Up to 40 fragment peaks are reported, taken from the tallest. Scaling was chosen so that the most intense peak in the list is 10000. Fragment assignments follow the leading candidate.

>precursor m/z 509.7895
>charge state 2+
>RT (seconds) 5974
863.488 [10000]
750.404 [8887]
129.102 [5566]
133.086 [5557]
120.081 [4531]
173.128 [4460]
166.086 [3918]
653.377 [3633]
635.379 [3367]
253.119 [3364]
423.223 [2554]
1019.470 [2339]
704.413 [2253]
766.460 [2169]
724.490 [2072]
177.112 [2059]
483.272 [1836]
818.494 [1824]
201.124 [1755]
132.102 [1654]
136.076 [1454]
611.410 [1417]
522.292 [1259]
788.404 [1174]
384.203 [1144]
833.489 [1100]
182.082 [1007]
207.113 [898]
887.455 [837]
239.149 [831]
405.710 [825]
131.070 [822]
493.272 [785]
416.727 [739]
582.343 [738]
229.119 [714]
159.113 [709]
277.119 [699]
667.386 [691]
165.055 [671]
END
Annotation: 166.09 y1, 253.12 y2, 635.38 y6, 384.20 b3, 483.27 b4, 582.34 b5, 653.38 b6, 766.46 b7, 120.08 imm F
First choice: FVHVVAISF (0.99)
Mods: none; Theoretical neutral mass: 1017.5648 Da; Mass error: -0.3 ppm; Share of listed intensity explained: 27%; From protein: Probable phospholipid-transporting ATPase IIB (ATP9B, O43861); Taxon: Homo sapiens; Neutral mass: 1017.564 Da; Order not fixed by the main ion series: F1-H3
Looks chimeric with: GVIDLVFEK [z=2] - 423.22 y3, 522.29 y4, 750.40 y6, 863.49 y7

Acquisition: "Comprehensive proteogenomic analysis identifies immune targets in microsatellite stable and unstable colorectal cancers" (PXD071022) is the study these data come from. Sample source (organism): Homo sapiens. The sample: material: primary tumor tissue (colon); clinical group: colorectal adenocarcinoma; extract: HLA class I peptides (W6/32 immunoprecipitation). The analysis was done without digesting the sample with a protease. The instrument used was Orbitrap Ascend.